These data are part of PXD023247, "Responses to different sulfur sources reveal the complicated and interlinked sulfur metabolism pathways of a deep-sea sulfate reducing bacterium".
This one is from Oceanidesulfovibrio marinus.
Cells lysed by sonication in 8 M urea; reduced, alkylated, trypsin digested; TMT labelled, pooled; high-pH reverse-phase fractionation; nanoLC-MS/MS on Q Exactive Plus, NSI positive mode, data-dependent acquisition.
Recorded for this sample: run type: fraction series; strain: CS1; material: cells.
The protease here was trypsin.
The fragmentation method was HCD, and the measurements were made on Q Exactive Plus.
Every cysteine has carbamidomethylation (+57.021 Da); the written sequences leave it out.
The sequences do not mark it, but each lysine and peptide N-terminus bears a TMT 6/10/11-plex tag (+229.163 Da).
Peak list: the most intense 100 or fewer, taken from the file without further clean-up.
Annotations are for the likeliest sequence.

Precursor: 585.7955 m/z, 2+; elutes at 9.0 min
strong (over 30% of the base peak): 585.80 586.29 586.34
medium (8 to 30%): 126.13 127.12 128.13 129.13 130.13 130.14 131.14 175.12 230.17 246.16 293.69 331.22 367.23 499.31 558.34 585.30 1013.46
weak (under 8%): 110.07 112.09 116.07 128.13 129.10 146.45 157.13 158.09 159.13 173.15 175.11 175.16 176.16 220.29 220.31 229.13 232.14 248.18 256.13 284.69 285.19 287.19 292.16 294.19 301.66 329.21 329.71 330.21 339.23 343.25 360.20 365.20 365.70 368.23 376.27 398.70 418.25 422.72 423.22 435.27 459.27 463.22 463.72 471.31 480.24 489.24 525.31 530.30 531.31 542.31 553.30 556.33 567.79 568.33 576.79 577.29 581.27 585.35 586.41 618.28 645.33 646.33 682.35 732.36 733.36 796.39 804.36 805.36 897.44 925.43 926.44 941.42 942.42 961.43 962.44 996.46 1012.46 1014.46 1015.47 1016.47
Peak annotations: 110.07 -> imm. H | 112.09 -> imm. R-NH3 | 126.13 -> reporter ion | 127.12 -> reporter ion | 128.13 -> reporter ion | 128.13 -> reporter ion | 129.13 -> reporter ion | 130.13 -> reporter ion | 130.14 -> reporter ion | 131.14 -> reporter ion | 158.09 -> y1-NH3 | 175.12 -> y1 | 229.13 -> y2-NH3 | 230.17 -> whole tag | 246.16 -> y2 | 339.23 -> a1 | 367.23 -> b1 | 368.23 -> b1 isotope | 398.70 -> b4++ | 463.22 -> b5++ | 463.72 -> b5++ isotope | 489.24 -> y4 | 525.31 -> a2 | 553.30 -> b2 | 576.79 -> parent-H2O++ | 577.29 -> parent-NH3++ | 585.80 -> parent++ | 586.29 -> parent++ isotope | 618.28 -> y5 | 682.35 -> b3 | 796.39 -> b4 | 804.36 -> y6 | 805.36 -> y6 isotope | 897.44 -> a5 | 925.43 -> b5 | 926.44 -> b5 isotope
Best hit: HWENEAR (99%)
Modifications: only the fixed ones
Formula: C48[13C]4H76N15[15N]O15
Calculated mass: 1169.5781 Da
Precursor mass error: -1.4 ppm
Explained intensity: 59%
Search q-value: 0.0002
Order not shown by the fragments: none